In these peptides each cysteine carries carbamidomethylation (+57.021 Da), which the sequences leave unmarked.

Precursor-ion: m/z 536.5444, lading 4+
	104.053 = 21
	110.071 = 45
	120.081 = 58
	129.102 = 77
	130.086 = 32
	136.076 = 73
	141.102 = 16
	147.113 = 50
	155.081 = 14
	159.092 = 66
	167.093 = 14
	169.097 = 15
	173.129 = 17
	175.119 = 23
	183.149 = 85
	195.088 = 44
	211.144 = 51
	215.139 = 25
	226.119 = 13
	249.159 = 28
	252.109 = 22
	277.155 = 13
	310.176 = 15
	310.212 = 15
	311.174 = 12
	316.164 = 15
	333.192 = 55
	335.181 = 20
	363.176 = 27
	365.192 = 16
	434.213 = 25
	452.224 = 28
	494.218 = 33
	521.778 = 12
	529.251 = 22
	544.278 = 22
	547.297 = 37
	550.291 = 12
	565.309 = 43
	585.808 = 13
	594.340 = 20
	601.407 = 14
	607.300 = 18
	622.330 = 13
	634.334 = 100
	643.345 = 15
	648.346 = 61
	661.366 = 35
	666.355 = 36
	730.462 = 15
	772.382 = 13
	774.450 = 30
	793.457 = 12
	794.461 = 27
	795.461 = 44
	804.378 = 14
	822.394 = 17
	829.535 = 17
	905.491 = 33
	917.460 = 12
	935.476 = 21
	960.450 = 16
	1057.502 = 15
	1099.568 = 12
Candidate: GHGLSITPLPAGHMIGGTIWK
Confidence: firm, 99%
Theoretical neutral mass: 2142.1408 Da | Cleavages seen: 15 of 20 | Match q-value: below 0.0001 | Taxon: Homo sapiens | Measured neutral mass: 2142.148 Da
Interpreted peaks:
imm(M): 104.053
imm(H): 110.071
y1-H2O: 129.102
y1-NH3: 130.086
internal PA-CO: 141.102
y1: 147.113
imm(W): 159.092
a2: 167.093
internal PA: 169.097
internal PL-CO: 183.149
b2: 195.088
internal PL: 211.144
internal IT: 215.139
internal PAG: 226.119
b3: 252.109
y2-NH3: 316.164
y2: 333.192
internal PAGH: 363.176
b4: 365.192
b5-H2O: 434.213
b5: 452.224
internal PAGHM: 494.218
y9^2+: 521.778
b6-H2O: 547.297
y10^2+: 550.291
b6: 565.309
y11^2+: 585.808
internal PAGHMI: 607.300
y12^2+: 634.334
b7-H2O: 648.346
y6: 661.366
b7: 666.355
y7: 774.450
y8: 905.491
y10: 1099.568

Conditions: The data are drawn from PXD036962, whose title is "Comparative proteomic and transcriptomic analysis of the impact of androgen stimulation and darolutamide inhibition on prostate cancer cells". This one is from Homo sapiens. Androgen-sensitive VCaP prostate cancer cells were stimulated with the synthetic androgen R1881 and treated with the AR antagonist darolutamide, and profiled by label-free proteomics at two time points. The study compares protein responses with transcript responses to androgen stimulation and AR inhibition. The sample: strain: VCaP; material: prostate cancer cell line. Digestion was done with trypsin. The measurements used Q Exactive Plus as the mass spectrometer and HCD for fragmentation.